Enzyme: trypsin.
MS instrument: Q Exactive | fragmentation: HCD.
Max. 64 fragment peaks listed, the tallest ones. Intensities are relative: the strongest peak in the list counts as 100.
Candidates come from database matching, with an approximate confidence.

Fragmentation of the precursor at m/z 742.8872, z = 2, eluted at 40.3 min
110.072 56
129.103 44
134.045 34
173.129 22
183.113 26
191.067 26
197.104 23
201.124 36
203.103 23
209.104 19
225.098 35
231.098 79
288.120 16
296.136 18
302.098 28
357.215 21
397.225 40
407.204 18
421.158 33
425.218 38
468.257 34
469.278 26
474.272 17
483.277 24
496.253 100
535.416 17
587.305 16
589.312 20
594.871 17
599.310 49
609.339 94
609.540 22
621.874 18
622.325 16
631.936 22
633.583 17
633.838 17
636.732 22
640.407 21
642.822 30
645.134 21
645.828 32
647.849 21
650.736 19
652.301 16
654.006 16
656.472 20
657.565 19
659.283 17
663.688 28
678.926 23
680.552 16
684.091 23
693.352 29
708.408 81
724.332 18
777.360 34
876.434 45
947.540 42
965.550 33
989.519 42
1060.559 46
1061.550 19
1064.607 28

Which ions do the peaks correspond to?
{"134.045": "y1", "191.067": "y2", "421.158": "y4", "777.360": "y7", "876.434": "y8", "989.519": "y9", "1060.559": "y10", "599.310": "y11^2", "642.822": "y12^2", "693.352": "y13^2", "201.124": "b2", "425.218": "b4", "496.253": "b5", "609.339": "b6", "708.408": "b7", "965.550": "b9", "483.277": "b9^2", "1064.607": "b10", "647.849": "b12^2", "302.098": "y3-H2O", "183.113": "b2-H2O", "407.204": "b4-H2O", "947.540": "b9-H2O", "474.272": "b9-H2O^2", "173.129": "a2", "468.257": "a5", "197.104": "int SH-CO", "203.103": "int TQ[Deamidated]-CO", "209.104": "int HA", "225.098": "int SH", "231.098": "int TQ[Deamidated]", "288.120": "int TQ[Deamidated]G", "296.136": "int SHA", "357.215": "int VKE", "110.072": "imm H"}

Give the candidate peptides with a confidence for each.
VTSHAIVKEVTQ[Deamidated]GD
Match probability: 98%

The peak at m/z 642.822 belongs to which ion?
The ion y12^2 accounts for m/z 642.822: the last 12 residues (SHAIVKEVTQGD), charge 2+.